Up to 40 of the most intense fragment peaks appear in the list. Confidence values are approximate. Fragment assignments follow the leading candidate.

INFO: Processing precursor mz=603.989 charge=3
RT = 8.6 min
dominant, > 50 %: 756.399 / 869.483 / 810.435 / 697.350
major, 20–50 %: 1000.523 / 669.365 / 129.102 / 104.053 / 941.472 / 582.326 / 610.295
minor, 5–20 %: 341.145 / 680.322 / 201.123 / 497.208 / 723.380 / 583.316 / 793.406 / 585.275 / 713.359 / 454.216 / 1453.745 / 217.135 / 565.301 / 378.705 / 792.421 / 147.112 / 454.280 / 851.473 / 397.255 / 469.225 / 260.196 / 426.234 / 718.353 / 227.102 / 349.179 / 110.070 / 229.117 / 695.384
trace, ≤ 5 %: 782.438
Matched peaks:
104.053	imm. M
110.070	imm. H
129.102	y1-H2O
147.112	y1
201.123	a2
227.102	internal-PE
229.117	b2
260.196	y2
341.145	internal-PEN
349.179	b6 2+
378.705	y7 2+
397.255	y3
426.234	y8-H2O 2+
454.280	y4
565.301	b5-H2O
669.365	y6
680.322	b6-NH3
697.350	b6
756.399	y7
782.438	a7
792.421	b7-H2O
793.406	b7-NH3
810.435	b7
851.473	y8-H2O
869.483	y8
941.472	b8
1000.523	y9
1453.745	y13
First choice: DLKPENIMLSSQGHIK (99%)
Mods: none
Molecular formula: C78H132N22O25S
Monoisotopic mass: 1808.9455 Da
Backbone bonds with an ion: 11 of 15
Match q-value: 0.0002
Measured neutral mass: 1808.945 Da
Order not fixed by the main ion series: D1-L2, P4-N6, S11-Q12

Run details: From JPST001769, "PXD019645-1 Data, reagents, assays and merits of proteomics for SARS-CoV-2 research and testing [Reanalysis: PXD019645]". The protein sample was treated with trypsin for digestion. MS/MS acquired on Orbitrap Fusion Lumos.